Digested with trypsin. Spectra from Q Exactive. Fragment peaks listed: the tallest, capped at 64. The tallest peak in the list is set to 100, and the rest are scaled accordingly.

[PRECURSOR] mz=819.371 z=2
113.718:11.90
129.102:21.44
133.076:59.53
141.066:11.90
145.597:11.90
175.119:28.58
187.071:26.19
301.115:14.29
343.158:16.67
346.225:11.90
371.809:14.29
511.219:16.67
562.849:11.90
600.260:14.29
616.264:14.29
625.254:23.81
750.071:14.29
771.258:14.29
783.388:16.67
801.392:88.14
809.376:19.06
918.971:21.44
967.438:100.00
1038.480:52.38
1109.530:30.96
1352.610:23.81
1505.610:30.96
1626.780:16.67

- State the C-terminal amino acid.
  That is methionine (M).

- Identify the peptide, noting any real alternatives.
  ADVGGEAAGTAINHSHM
How sure: secure

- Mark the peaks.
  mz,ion
625.254,y(5)
809.376,y(7) +AI
967.438,y(9) +GT
1038.480,y(10) +A
1109.530,y(11) +A
1352.610,y(14) +GGE
187.071,b(2) +AD
343.158,b(4) +VG
600.260,b(7) +GEA
511.219,b(6)-H2O

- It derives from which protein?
  BTB/POZ domain-containing protein 17 (Btbd17, Q9DB72), residues 32 to 48.